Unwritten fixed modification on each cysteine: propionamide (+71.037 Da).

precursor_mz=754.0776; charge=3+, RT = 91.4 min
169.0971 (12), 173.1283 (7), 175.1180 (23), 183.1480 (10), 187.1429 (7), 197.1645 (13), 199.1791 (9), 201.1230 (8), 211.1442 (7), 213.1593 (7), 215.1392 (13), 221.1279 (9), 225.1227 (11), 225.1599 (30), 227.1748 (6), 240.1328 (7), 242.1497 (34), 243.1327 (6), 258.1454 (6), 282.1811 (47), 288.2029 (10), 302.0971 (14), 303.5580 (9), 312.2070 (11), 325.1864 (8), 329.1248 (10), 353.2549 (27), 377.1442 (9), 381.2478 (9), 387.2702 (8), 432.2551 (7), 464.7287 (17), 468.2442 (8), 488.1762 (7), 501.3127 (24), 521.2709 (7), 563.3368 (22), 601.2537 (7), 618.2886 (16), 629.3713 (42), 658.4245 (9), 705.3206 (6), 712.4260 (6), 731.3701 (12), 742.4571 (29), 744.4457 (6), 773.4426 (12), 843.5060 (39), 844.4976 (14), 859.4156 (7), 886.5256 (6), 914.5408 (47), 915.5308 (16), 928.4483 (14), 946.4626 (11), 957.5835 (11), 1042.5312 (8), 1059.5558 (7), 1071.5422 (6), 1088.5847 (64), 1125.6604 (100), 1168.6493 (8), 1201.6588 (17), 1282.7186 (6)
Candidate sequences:
- IQFNDLQSLLCATLQNVLR [confident]
Modifications: only the fixed ones
Molecular formula: C99H166N28O30S
Calculated monoisotopic mass: 2259.2045 Da
Intensity explained: 48%
Backbone bonds with an ion: 14 of 18
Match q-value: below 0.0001
Species: Bos taurus
Order not shown by the fragments: I1-Q2, F3-D5, Q7-S8
Peak annotations:
* 173.13 = int SL-28
* 175.12 = y1
* 187.14 = int TL-28
* 199.18 = int LL-28
* 201.12 = int SL
* 213.16 = int VL
* 215.14 = int TL
* 225.12 = b2-17
* 227.17 = int LL
* 242.15 = b2
* 288.20 = y2
* 377.14 = int FND
* 387.27 = y3
* 501.31 = y4
* 601.25 = b5-17
* 618.29 = b5
* 629.37 = y5
* 731.37 = b6
* 742.46 = y6
* 843.51 = y7
* 914.54 = y8
* 928.45 = b8-18
* 946.46 = b8
* 1059.56 = b9
* 1088.58 = y9
* 1201.66 = y10

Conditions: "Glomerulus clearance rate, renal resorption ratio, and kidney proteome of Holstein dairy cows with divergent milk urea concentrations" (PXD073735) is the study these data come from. Sampled organism(s): Bos taurus. Experimental condition: strain: German Holstein; material: kidney cortex and medulla; medium: total mixed ration, 15% crude protein. The sample was digested using trypsin. Instrument used: Q Exactive HF.